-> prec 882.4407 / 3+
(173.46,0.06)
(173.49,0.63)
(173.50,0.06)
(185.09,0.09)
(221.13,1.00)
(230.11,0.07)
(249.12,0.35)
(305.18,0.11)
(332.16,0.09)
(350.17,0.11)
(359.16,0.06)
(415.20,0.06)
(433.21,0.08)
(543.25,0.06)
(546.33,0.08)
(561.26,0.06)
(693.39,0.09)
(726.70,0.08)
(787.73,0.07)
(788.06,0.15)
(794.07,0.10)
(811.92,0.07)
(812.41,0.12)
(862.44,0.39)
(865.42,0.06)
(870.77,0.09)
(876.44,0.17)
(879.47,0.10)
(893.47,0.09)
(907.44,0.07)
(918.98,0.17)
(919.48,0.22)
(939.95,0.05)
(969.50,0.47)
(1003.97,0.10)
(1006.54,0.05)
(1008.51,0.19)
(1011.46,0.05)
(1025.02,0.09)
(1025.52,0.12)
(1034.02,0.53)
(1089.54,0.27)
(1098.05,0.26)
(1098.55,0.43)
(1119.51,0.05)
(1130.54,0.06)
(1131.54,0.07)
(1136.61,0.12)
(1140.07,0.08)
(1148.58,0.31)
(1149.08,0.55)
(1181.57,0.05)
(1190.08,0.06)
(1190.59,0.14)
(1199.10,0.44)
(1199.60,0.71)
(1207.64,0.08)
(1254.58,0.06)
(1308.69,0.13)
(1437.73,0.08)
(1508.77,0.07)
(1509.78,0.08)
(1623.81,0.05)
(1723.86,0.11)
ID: TFTTQETITNAETAKEWFLQSAK (high)
Modifications: none
Monoisotopic mass: 2644.3021 Da
Precursor mass error: -0.7 ppm
Matched intensity: 79%
Bond coverage: 18 of 22
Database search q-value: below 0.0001
Measured neutral mass: 2644.300 Da
Stretches of unproven order: T1-F2, L19-Q20, S21-K23
Peak annotations:
(173.46,0.06) = ?
(173.49,0.63) = ?
(173.50,0.06) = ?
(185.09,0.09) = ?
(221.13,1.00) = a2
(230.11,0.07) = int TQ
(249.12,0.35) = b2
(305.18,0.11) = y3
(332.16,0.09) = b3-18
(350.17,0.11) = b3
(359.16,0.06) = int TQE
(415.20,0.06) = ?
(433.21,0.08) = b4-18
(543.25,0.06) = ?
(546.33,0.08) = y5
(561.26,0.06) = b5-18
(693.39,0.09) = y6
(726.70,0.08) = ?
(787.73,0.07) = ?
(788.06,0.15) = ?
(794.07,0.10) = ?
(811.92,0.07) = y14(2+)
(812.41,0.12) = y14(2+) 13C
(862.44,0.39) = y15(2+)
(865.42,0.06) = ?
(870.77,0.09) = ?
(876.44,0.17) = precursor-18(3+)
(879.47,0.10) = y7
(893.47,0.09) = ?
(907.44,0.07) = ?
(918.98,0.17) = y16(2+)
(919.48,0.22) = y16(2+) 13C
(939.95,0.05) = ?
(969.50,0.47) = y17(2+)
(1003.97,0.10) = ?
(1006.54,0.05) = ?
(1008.51,0.19) = y8
(1011.46,0.05) = ?
(1025.02,0.09) = y18-18(2+)
(1025.52,0.12) = y18-17(2+)
(1034.02,0.53) = y18(2+)
(1089.54,0.27) = y19-17(2+)
(1098.05,0.26) = y19(2+)
(1098.55,0.43) = y19(2+) 13C
(1119.51,0.05) = ?
(1130.54,0.06) = ?
(1131.54,0.07) = ?
(1136.61,0.12) = y9
(1140.07,0.08) = y20-17(2+)
(1148.58,0.31) = y20(2+)
(1149.08,0.55) = y20(2+) 13C
(1181.57,0.05) = ?
(1190.08,0.06) = y21-18(2+)
(1190.59,0.14) = y21-18(2+) 13C
(1199.10,0.44) = y21(2+)
(1199.60,0.71) = y21(2+) 13C
(1207.64,0.08) = y10
(1254.58,0.06) = ?
(1308.69,0.13) = y11
(1437.73,0.08) = y12
(1508.77,0.07) = y13
(1509.78,0.08) = y13 13C
(1623.81,0.05) = ?
(1723.86,0.11) = y15

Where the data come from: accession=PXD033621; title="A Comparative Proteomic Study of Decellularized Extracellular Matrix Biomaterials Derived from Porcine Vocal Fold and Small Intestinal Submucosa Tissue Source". The sample material stems from Sus scrofa. The protein sample was treated with trypsin for digestion. MS used: Orbitrap Fusion.